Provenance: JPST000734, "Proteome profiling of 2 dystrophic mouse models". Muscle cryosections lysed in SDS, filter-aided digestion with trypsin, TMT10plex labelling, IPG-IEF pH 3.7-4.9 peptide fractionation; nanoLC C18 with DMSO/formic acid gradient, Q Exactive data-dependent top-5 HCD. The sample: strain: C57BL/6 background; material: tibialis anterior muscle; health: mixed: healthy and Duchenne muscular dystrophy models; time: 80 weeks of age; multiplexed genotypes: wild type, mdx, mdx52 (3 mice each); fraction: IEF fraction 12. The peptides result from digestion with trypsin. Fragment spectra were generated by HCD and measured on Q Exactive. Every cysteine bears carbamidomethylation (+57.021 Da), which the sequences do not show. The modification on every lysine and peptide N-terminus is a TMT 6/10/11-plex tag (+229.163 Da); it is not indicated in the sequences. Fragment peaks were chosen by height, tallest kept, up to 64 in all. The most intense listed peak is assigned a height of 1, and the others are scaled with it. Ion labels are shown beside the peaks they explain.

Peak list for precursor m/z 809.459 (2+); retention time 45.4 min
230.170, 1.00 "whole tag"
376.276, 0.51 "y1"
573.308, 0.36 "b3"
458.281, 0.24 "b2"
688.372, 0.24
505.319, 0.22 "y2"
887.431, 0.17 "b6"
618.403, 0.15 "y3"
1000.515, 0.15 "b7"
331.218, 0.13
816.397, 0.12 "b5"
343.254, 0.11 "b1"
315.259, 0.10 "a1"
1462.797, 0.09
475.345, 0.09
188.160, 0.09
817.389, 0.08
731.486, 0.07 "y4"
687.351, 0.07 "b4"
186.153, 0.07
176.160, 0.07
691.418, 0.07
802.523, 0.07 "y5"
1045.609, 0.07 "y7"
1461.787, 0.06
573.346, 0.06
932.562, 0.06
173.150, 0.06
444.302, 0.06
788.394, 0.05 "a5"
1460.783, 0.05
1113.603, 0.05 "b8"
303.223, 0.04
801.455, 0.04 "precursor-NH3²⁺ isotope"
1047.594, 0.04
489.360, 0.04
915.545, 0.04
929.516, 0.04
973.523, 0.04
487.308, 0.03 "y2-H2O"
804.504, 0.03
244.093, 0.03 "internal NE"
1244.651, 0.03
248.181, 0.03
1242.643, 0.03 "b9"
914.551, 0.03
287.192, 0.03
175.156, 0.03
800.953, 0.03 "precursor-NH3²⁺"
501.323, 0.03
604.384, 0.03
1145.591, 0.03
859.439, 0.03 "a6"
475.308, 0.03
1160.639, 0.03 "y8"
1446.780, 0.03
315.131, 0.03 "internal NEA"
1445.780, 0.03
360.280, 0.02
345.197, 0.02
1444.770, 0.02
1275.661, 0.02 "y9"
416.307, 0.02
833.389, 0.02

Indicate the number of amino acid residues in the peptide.
10 residues.

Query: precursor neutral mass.
From (m/z − 1.00728) × 2 we get 1616.903 Da.

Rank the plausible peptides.
* LDDNEALIEK 99%